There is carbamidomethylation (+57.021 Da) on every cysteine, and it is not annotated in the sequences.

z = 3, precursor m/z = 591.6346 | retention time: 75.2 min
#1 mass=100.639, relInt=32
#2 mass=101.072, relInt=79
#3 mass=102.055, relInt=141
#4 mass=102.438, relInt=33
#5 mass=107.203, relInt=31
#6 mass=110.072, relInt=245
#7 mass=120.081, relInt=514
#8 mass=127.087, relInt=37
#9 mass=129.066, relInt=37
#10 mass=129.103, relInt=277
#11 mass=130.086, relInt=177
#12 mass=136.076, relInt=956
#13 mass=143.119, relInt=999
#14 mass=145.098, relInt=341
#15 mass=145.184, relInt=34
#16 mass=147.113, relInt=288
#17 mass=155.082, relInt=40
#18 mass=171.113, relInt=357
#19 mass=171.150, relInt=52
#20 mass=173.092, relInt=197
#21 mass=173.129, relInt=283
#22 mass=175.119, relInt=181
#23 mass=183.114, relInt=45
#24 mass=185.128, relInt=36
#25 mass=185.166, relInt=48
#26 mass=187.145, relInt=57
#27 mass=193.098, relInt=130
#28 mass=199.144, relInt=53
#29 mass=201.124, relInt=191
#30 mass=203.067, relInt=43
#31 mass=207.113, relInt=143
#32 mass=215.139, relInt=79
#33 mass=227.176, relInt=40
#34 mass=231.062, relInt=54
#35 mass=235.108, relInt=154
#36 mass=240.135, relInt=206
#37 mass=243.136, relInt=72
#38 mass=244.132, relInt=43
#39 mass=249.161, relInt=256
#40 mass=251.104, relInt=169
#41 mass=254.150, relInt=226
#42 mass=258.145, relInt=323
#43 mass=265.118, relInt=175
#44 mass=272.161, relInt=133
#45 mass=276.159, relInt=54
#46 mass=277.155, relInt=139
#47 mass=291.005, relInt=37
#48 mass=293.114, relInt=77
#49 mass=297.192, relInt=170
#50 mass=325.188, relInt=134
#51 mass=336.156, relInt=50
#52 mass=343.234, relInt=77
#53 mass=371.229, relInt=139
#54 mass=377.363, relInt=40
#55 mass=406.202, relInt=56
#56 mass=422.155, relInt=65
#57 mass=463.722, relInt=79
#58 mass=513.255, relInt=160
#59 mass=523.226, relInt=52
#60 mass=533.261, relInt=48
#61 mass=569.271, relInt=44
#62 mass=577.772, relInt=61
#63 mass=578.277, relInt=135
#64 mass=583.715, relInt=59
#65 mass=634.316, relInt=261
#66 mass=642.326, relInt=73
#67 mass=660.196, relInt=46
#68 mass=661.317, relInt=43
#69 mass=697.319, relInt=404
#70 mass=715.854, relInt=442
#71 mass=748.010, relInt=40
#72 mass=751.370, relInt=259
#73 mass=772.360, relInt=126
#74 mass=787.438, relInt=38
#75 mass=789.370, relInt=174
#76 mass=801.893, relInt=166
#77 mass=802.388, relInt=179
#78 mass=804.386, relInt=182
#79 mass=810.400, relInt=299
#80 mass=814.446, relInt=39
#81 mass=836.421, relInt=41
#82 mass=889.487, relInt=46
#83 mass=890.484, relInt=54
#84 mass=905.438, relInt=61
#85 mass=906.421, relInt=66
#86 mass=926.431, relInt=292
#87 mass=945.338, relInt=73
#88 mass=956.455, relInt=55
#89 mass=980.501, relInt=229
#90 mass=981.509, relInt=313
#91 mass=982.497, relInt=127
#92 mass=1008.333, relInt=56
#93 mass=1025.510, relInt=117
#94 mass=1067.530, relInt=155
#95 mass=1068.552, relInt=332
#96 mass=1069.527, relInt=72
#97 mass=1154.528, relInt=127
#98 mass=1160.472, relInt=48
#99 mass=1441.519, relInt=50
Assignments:
| m/z | ion |
|---|---|
| 147.11 | y1 |
| 276.16 | y2 |
| 533.26 | y4 |
| 661.32 | y5 |
| 789.37 | y6 |
| 926.43 | y7 |
| 463.72 | y7^2 |
| 1025.51 | y8 |
| 513.26 | y8^2 |
| 1154.53 | y9 |
| 577.77 | y9^2 |
| 634.32 | y10^2 |
| 715.85 | y11^2 |
| 751.37 | y12^2 |
| 801.89 | y13^2 |
| 171.11 | b2 |
| 272.16 | b3 |
| 129.10 | y1-H2O |
| 130.09 | y1-NH3 |
| 258.15 | y2-H2O |
| 772.36 | y6-NH3 |
| 569.27 | y9-NH3^2 |
| 254.15 | b3-H2O |
| 325.19 | b4-H2O |
| 143.12 | a2 |
| 145.10 | int(TA-CO) |
| 155.08 | int(TA-H2O) |
| 173.09 | int(TA) |
| 187.15 | int(LT-CO) |
| 207.11 | int(AY-CO) |
| 215.14 | int(LT) |
| 235.11 | int(AY) |
| 243.14 | int(LE) |
| 249.16 | int(YL-CO) |
| 277.16 | int(YL) |
| 336.16 | int(TAY) |
| 406.20 | int(YLE) |
| 523.23 | int(HQQE) |
| 101.07 | Q immonium |
| 102.06 | E immonium |
| 110.07 | H immonium |
| 136.08 | Y immonium |
| 802.39 | y13^2+i |
Possible peptides: {"GLTAYLEVHQQEQEK": "99%"}
Modifications: none; Precursor mass error: +4.4 ppm; Bond coverage: 12 of 14; Protein match: Rho family-interacting cell polarization regulator 1 (RIPOR1, Q6ZS17); Residues: 88-102; Species: Homo sapiens; Precursor neutral mass: 1771.882 Da; Residues whose order the peaks leave open: G1-L2, E12-Q13

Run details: The sample was prepared from Homo sapiens. Experimental condition: strain: HMEC; material: cell line. The protease used was trypsin. Which fragmentation method? HCD.